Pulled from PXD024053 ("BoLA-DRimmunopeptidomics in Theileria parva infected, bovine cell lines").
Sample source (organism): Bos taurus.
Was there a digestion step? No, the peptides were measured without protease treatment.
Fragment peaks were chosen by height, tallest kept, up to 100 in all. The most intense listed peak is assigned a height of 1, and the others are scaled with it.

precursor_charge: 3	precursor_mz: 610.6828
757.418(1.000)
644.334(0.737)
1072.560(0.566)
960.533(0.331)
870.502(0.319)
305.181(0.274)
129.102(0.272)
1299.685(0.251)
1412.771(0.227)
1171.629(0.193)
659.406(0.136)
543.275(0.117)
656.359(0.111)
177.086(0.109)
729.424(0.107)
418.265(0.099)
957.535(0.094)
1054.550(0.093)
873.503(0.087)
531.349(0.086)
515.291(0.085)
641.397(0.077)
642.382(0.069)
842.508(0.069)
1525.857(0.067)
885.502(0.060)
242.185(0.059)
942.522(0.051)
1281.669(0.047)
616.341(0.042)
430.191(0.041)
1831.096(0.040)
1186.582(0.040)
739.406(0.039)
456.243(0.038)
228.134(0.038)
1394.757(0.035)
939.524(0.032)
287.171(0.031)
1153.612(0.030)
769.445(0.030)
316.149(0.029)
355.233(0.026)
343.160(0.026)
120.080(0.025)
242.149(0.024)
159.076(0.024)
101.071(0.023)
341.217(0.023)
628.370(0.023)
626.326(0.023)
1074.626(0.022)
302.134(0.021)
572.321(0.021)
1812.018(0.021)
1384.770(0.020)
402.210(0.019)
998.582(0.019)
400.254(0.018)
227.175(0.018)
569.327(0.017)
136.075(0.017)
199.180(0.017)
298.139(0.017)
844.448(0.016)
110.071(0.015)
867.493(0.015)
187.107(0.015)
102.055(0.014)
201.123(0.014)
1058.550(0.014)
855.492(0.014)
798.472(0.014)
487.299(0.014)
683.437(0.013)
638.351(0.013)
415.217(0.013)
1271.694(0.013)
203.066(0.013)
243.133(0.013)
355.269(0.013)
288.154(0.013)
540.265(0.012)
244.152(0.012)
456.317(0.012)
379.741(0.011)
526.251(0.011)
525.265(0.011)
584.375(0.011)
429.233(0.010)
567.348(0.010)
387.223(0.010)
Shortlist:
#1 SRGTIEILSDVQLIKTG	99%
PTMs: none | Theoretical neutral mass: 1829.0258 Da | Cleavages seen: 12 of 16 | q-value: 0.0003 | Precursor neutral mass: 1829.027 Da
Fragment annotation:
101.071 Q immonium
102.055 E immonium
159.076 y2-H2O
177.086 y2
199.180 int(IL-CO)
201.123 y4-NH3^2+
203.066 int(SD)
227.175 int(IL)
228.134 int(VQ)
242.149 int(QL)
242.185 int(IK)
243.133 int(IE)
287.171 y3-H2O
288.154 y3-NH3
298.139 int(LSD-H2O)
302.134 int(SDV)
305.181 y3
316.149 int(LSD)
341.217 int(VQL)
343.160 int(DVQ)
355.233 int(QLI)
355.269 int(LIK)
379.741 y7^2+
400.254 y4-H2O
402.210 b4
415.217 int(LSDV)
418.265 y4
429.233 int(ILSD)
430.191 int(SDVQ)
456.243 int(DVQL)
456.317 int(LIKT)
487.299 a5
515.291 b5
531.349 y5
616.341 a6
626.326 b6-H2O
641.397 y6-H2O
642.382 y6-NH3
644.334 b6
659.406 y6
729.424 a7
739.406 b7-H2O
757.418 b7
842.508 a8
855.492 y8-H2O
870.502 b8
873.503 y8
939.524 b9-H2O
942.522 y9-H2O
957.535 b9
960.533 y9
1054.550 b10-H2O
1072.560 b10
1153.612 b11-H2O
1171.629 b11
1271.694 a12
1281.669 b12-H2O
1299.685 b12
1384.770 a13
1394.757 b13-H2O
1412.771 b13
1525.857 b14